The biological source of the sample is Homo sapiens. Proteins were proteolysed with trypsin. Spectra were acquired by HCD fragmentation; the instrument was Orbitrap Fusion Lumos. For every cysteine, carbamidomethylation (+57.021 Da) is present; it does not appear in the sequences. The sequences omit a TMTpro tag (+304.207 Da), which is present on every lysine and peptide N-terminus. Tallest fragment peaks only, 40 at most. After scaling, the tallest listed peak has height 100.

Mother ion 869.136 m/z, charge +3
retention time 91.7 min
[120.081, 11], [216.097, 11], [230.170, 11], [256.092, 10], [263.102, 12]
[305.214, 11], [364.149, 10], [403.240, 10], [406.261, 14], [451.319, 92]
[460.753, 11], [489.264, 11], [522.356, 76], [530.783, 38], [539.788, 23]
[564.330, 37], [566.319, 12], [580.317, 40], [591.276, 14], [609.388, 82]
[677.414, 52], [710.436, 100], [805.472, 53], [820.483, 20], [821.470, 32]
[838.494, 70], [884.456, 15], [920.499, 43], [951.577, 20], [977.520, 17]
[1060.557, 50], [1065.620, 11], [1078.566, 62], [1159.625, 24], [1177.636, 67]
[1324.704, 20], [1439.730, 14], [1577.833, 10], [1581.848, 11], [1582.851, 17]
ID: TGTLQDGTVFDTNIQTSAK
Assignment confidence: high, 99%
Competing matches: -
Molecular formula: C100[13C]14H187N25[15N]4O39
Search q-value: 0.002
Protein match: Peptidyl-prolyl cis-trans isomerase FKBP3 (FKBP3, Q00688)
Protein positions: 136-154
Neutral mass: 2604.386 Da
Assignments: 451.319 y1 | 522.356 y2 | 609.388 y3 | 710.436 y4 | 838.494 y5 | 951.577 y6 | 1065.620 y7 | 406.261 b1 | 564.330 b3 | 677.414 b4 | 805.472 b5 | 920.499 b6 | 977.520 b7 | 1078.566 b8 | 1177.636 b9 | 1324.704 b10 | 1439.730 b11 | 820.483 y5-H2O | 821.470 y5-NH3 | 1060.557 b8-H2O | 1159.625 b9-H2O | 216.097 internal TN | 263.102 internal FD | 364.149 internal FDT | 120.081 Imm-F | 305.214 cleaved tag